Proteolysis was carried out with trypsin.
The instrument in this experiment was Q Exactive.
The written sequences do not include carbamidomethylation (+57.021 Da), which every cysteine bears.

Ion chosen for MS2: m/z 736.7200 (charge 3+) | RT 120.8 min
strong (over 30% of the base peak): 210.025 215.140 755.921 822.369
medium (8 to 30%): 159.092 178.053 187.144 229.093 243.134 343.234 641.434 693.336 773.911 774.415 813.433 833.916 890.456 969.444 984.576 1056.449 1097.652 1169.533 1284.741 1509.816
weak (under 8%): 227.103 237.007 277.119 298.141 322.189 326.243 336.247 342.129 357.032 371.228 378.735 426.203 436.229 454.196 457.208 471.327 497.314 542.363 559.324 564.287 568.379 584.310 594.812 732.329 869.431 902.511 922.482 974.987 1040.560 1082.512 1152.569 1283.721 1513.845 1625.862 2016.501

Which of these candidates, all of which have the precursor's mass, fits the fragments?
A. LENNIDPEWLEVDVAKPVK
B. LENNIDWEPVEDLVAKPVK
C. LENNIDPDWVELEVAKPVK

The answer is A. Matching the b and y ions to the spectrum gives 11 for A, 8 for B and 7 for C.

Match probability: 99%
Fragment annotation:
- 159.092: imm. W
- 215.140: a2
- 243.134: b2
- 342.129: int. DPE
- 343.234: y3
- 378.735: y7^2+
- 454.196: b4-NH3
- 471.327: y4
- 542.363: y5
- 584.310: b5
- 641.434: y6
- 974.987: y17-NH3^2+
- 984.576: y9
- 1097.652: y10
- 1283.721: y11
- 1509.816: y13